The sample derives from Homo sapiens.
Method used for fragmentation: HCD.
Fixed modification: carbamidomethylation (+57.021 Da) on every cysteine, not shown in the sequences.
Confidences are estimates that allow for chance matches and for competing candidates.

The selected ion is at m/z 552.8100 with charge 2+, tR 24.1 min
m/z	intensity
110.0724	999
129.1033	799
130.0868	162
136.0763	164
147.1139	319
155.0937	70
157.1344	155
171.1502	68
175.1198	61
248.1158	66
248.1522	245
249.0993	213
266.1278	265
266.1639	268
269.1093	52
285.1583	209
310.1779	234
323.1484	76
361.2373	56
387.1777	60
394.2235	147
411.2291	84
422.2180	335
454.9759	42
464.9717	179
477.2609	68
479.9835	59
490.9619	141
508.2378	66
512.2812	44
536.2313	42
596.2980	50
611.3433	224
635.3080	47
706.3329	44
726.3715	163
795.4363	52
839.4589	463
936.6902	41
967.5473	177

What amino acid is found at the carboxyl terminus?
Lysine (K)

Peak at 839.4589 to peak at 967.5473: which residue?
With a residue mass of 128.0950, lysine (K) matches the gap of 128.0884.

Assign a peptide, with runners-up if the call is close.
HKLDSLTYK (firm, 99%)

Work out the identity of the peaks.
mz,ion
110.07,immonium H
129.10,y1-H2O
130.09,y1-NH3
136.08,immonium Y
147.11,y1
248.15,b2-H2O
266.16,b2
310.18,y2
361.24,b3-H2O
411.23,y3
611.34,y5
726.37,y6
795.44,b7
839.46,y7
967.55,y8